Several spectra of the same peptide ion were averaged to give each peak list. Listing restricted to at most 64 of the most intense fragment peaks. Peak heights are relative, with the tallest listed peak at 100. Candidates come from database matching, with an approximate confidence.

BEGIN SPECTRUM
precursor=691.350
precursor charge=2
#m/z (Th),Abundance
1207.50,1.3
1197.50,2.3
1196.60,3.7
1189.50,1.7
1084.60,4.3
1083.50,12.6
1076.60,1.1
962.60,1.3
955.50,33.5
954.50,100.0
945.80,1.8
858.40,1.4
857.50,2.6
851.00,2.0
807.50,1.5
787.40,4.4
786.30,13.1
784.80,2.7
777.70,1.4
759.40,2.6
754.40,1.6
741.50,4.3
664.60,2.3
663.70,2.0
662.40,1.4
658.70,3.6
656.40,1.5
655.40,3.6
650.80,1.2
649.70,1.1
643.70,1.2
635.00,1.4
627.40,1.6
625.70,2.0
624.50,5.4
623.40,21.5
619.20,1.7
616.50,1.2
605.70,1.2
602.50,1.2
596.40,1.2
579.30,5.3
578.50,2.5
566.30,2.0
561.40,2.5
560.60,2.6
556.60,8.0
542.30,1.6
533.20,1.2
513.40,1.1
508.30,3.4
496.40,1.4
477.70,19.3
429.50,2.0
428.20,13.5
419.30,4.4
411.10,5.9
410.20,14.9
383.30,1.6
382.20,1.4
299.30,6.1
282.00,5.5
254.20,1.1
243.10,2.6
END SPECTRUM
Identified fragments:
  419.30 y3 +MIR
  566.30 y4 +F
  623.40 y5 +G
  786.30 y6 +Y
  857.50 y7 +A
  954.50 y8 +P
  477.70 y8 2+
  1083.50 y9 +E
  1196.60 y10 +L
  299.30 b3 +QGL
  428.20 b4 +E
  759.40 b7 +PAY
  410.20 b4-H2O
  508.30 b5-NH3
  579.30 b6-NH3
  741.50 b7-H2O
  624.50 y5 13C
  787.40 y6 13C
  858.40 y7 13C
  955.50 y8 13C
  1084.60 y9 13C
  1197.50 y10 13C
Proposed peptides:
1) QGLEPAYGFMIR (confidence 99%)
Modified residues: none
Chemical formula: C63H96N16O17S
Calculated mass: 1380.6860 Da
Explained intensity: 76%
Backbone bonds with an ion: 8 of 11
Protein's organism: Schizosaccharomyces pombe
Order not fixed by the main ion series: Q1-G2, M10-R12

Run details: The sample analysed here came from Schizosaccharomyces pombe. Fragmentation | CID. Low-resolution MS/MS; allow 0.5 m/z on fragment masses.